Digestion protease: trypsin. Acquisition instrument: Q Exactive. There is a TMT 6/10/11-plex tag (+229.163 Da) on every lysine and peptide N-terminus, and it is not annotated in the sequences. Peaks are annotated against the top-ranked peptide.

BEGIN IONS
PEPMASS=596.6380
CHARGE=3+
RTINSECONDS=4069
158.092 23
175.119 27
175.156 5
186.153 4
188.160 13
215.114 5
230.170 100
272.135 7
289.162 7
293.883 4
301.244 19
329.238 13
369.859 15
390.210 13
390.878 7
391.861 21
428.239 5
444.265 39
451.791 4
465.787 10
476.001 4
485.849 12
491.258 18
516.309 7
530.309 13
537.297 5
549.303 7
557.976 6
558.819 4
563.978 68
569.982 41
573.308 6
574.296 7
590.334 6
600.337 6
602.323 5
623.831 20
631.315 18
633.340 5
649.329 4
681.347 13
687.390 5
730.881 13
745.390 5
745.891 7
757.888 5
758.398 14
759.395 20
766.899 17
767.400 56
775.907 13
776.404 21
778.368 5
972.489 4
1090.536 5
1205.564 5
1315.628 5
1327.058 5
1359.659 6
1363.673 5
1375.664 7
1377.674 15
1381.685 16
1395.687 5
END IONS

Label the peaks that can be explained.
y1 175.119
y3 289.162
y4 390.210
y5 491.258
b1 329.238
b2 444.265
b3 573.308
b4++ 465.787
b5++ 530.309
b6++ 558.819
b7++ 649.329
y1-NH3 158.092
y2-NH3 215.114
y3-NH3 272.135
y6-H3PO4 574.296
y7-H3PO4 631.315
y10-H3PO4++ 623.831
y11-H3PO4++ 681.347
b7-H3PO4++ 600.337
a1 301.244
precursor-H3PO4+++ 563.978
intact tag 230.170

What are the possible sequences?
1. VDEKEGT(+79.97)TTGGR | 0.99

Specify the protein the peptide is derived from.
Thylakoid soluble phosphoprotein (F13I12.120, Q9SD66), residues 58 to 69; number of other genes with the same peptide: 2.

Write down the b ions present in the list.
b1, b2, b3, b4, b5, b6 and b7.